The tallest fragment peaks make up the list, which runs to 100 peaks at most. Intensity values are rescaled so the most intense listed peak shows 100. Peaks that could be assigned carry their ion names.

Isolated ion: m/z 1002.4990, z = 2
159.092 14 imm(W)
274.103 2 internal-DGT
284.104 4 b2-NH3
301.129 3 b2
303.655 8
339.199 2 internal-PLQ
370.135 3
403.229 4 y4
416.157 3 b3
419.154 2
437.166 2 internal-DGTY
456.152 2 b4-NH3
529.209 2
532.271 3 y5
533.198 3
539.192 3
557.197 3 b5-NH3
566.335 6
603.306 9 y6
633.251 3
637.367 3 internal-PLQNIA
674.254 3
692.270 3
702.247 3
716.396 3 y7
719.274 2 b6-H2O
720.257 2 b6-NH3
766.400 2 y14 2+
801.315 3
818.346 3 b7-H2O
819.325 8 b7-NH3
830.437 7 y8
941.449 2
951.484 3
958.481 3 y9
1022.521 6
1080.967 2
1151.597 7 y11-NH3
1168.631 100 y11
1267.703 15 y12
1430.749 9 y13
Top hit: WNDGTYVPLQNIAEGQAK (99%)
Modifications: none; Chemical formula: C89H134N24O29; Error: +4.3 ppm; Matched intensity: 80%; Precursor neutral mass: 2002.983 Da; Stretches of unproven order: W1-N2, P8-L9, G15-K18

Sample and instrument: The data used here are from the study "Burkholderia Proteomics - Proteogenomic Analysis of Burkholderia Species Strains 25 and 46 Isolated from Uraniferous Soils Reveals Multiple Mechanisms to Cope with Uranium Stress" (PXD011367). Derived from Burkholderia sp. H5.7(2011). Recorded for this sample: strain: SRS-46; genome: SAMN08567954; material: cells; treatment: untreated (no uranium); dose: 0 µM uranium; time: 1 day; medium: 4 M medium with 0.04% yeast extract. enzyme=trypsin. Acquisition instrument: Q Exactive.